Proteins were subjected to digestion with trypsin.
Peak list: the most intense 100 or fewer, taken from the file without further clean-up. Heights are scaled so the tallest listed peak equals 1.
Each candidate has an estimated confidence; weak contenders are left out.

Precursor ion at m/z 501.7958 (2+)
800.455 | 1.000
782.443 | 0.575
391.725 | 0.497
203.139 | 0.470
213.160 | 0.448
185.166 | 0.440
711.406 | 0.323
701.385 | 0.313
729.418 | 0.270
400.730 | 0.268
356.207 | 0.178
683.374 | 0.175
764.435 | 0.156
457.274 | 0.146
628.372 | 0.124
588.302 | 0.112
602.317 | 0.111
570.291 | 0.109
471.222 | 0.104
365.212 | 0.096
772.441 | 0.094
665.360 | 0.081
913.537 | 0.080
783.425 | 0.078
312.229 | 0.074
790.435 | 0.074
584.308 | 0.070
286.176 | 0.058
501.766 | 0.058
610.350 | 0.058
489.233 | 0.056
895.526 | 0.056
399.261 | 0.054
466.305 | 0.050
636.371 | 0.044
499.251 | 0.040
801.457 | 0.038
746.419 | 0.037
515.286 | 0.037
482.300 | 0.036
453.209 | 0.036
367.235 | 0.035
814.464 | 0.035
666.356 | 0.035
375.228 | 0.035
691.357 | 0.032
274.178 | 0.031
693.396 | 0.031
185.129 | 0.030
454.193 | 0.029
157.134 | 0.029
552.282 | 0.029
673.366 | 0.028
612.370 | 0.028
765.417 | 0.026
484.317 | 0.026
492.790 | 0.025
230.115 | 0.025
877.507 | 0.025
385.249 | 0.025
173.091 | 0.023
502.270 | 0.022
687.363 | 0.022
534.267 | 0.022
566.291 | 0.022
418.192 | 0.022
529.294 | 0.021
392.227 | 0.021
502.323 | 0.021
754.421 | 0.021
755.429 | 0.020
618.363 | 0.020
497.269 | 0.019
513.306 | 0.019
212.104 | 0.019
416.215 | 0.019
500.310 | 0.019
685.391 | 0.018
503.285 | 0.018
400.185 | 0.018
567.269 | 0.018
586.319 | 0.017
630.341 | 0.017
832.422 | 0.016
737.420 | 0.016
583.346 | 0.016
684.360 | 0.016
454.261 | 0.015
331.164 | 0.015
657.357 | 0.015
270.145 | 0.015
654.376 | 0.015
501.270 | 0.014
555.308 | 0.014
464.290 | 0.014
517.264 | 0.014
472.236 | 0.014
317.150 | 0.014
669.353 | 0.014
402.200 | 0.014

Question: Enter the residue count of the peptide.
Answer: Residues: 10.

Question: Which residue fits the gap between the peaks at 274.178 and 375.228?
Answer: Taking the difference yields 101.050, in agreement with threonine (T), residue mass 101.048.

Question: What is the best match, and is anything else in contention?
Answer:
1. LVVSTQTALA	99%

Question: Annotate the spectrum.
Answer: int(TA) (173.091), y2-H2O (185.129), a2 (185.166), y2 (203.139), int(TQ-H2O) (212.104), b2 (213.160), int(TQ) (230.115), y3 (274.178), int(VVS) (286.176), b3 (312.229), int(TQT) (331.164), y4 (375.228), b4 (399.261), int(TQTA) (402.200), int(VSTQ) (416.215), int(STQT) (418.192), b5-H2O (482.300), precursor-H2O²⁺ (492.790), y6-H2O (586.319), b6-H2O (610.350), b6 (628.372), y7 (691.357), b7-H2O (711.406), b7 (729.418), b8-H2O (782.443), b8-NH3 (783.425), y8 (790.435), b8 (800.455), b8 M+1 (801.457), b9-H2O (895.526), b9 (913.537)

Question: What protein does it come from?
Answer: Albumin (ALB, P02769, Bos taurus), residues 598 to 607.